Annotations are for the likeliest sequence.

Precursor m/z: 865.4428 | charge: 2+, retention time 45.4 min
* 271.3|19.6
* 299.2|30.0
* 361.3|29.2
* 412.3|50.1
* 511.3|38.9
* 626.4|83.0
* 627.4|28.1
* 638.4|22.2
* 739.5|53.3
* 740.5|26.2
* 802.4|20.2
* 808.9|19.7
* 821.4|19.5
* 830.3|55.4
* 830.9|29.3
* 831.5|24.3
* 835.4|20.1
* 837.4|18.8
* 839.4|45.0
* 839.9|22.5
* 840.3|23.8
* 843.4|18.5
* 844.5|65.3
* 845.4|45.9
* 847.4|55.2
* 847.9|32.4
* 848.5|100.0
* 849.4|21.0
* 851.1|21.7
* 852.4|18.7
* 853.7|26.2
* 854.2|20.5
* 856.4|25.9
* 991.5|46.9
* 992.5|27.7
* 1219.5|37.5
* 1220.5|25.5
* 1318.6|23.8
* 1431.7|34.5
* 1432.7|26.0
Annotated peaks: y(3) +SVR (361.3) | y(9) (991.5) | y(11) +DL (1219.5) | y(12) +V (1318.6) | y(13) +L (1431.7) | b(3) +RAA (299.2) | b(4) +L (412.3) | b(5) +V (511.3) | b(6) +D (626.4) | b(7) +L (739.5) | a(3) (271.3) | p-H2O^2 (856.4) | b(6) 13C (627.4) | b(7) 13C (740.5) | y(9) 13C (992.5) | y(11) 13C (1220.5) | y(13) 13C (1432.7)
ID: RAALVDLEPGTMDSVR - fair, 75%
Measured neutral mass: 1728.871 Da

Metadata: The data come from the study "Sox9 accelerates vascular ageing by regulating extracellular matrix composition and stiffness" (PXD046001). In terms of species, the sample is from Homo sapiens. Proteolysis: trypsin. Mass spectrometer used: Orbitrap Fusion Lumos. Expect fragment mass errors of up to 0.5 m/z.